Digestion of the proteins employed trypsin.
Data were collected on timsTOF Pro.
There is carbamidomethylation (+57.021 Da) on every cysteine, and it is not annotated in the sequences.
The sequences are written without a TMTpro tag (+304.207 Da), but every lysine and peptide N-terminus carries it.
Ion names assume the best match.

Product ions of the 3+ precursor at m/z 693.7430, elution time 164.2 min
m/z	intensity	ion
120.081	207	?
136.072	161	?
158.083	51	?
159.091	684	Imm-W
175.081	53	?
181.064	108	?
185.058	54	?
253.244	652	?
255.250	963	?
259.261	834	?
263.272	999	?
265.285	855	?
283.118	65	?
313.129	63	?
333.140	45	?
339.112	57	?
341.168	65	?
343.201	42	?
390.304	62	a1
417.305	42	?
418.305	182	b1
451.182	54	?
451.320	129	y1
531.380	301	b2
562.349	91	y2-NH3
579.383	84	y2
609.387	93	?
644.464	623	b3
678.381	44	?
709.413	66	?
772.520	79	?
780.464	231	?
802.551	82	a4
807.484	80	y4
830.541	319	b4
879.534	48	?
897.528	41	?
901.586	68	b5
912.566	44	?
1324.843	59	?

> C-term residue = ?
Lysine, i.e. K.

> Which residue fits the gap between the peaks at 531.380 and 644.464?
The step is 113.084; leucine or isoleucine (L/I) has residue mass 113.084 and matches it.

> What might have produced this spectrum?
1. LLLWAQNELDQK, 0.99